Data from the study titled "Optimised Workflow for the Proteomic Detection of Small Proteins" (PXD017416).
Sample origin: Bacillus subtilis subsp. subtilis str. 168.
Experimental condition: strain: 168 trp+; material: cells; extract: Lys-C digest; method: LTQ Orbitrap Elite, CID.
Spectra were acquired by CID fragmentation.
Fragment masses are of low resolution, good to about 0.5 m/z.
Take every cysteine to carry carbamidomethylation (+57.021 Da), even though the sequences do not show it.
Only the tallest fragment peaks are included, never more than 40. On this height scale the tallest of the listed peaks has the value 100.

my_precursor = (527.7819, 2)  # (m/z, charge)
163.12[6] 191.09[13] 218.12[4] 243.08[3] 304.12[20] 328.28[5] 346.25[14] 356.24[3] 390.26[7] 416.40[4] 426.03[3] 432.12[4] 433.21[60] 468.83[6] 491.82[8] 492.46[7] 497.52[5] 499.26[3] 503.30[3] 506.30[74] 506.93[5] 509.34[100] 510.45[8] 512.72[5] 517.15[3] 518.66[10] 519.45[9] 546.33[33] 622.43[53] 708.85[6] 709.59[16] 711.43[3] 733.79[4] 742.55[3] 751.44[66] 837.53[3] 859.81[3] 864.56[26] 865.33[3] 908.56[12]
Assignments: 218.12 y2; 346.25 y3; 509.34 y4; 622.43 y5; 751.44 y6; 864.56 y7; 191.09 b1; 304.12 b2; 433.21 b3; 546.33 b4; 709.59 b5; 837.53 b6; 908.56 b7; 328.28 y3-H2O; 163.12 a1; 518.66 p-H2O²⁺; 510.45 y4 M+1
Leading candidate: (+43.01)-FLELYQAK
Posterior probability: 90%
Modifications: carbamylation on the N-terminus | Chemical formula: C50H75N11O14 | Bonds covered: 7 of 7 | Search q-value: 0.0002 | Protein: Benzaldehyde dehydrogenase YfmT (yfmT, O06478) | Protein positions: 303-310 | Taxon: Bacillus subtilis | Neutral mass: 1053.549 Da | Stretches of unproven order: none